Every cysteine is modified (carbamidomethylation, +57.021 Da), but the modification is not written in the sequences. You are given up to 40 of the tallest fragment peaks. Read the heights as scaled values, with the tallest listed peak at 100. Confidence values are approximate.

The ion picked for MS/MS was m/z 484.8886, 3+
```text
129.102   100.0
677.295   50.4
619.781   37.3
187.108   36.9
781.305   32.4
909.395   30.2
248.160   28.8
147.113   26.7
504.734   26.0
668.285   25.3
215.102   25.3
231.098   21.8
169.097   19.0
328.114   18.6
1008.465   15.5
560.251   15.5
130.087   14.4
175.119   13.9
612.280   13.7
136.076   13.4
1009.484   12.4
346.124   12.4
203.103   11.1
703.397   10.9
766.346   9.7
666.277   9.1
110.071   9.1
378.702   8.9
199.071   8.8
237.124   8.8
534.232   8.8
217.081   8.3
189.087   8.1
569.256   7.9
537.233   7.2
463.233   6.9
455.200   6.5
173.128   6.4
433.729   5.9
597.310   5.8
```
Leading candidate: VDTEVKDECETK, probability 99%
Formula: C58H97N15O26S; Theoretical neutral mass: 1451.6450 Da; Mass error: -0.7 ppm; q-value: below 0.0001; Source protein: Serine/threonine-protein phosphatase 4 regulatory subunit 2 (A0A7M7GIS0); Protein positions: 444-455; Protein's organism: Nasonia vitripennis; Neutral mass: 1451.644 Da
Fragment annotation:
```text
129.102   100.0 "y1-H2O"
677.295   50.4 "y11++"
619.781   37.3 "y10++"
187.108   36.9 "a2"
781.305   32.4 "y6"
909.395   30.2 "y7"
248.160   28.8 "y2"
147.113   26.7 "y1"
504.734   26.0 "y8++"
668.285   25.3 "y11-H2O++"
215.102   25.3 "b2"
231.098   21.8 "internal-TE"
169.097   19.0 "unknown"
328.114   18.6 "internal-DTE-H2O"
1008.465   15.5 "y8"
560.251   15.5 "y9-H2O++"
130.087   14.4 "y1-NH3"
175.119   13.9 "unknown"
612.280   13.7 "unknown"
136.076   13.4 "unknown"
1009.484   12.4 "unknown"
346.124   12.4 "internal-DTE"
203.103   11.1 "internal-TE-CO"
703.397   10.9 "unknown"
766.346   9.7 "unknown"
666.277   9.1 "y5"
110.071   9.1 "unknown"
378.702   8.9 "unknown"
199.071   8.8 "internal-DT-H2O"
237.124   8.8 "unknown"
534.232   8.8 "unknown"
217.081   8.3 "internal-DT"
189.087   8.1 "internal-DT-CO"
569.256   7.9 "y9++"
537.233   7.2 "y4"
463.233   6.9 "unknown"
455.200   6.5 "y7++"
173.128   6.4 "unknown"
433.729   5.9 "unknown"
597.310   5.8 "unknown"
```

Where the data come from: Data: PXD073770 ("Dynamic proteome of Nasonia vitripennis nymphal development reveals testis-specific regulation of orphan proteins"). The sample was obtained from Nasonia vitripennis. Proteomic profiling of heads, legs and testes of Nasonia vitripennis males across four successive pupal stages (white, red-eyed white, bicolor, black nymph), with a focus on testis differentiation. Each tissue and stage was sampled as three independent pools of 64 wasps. The digestion used trypsin. For these measurements the instrument was Q Exactive HF.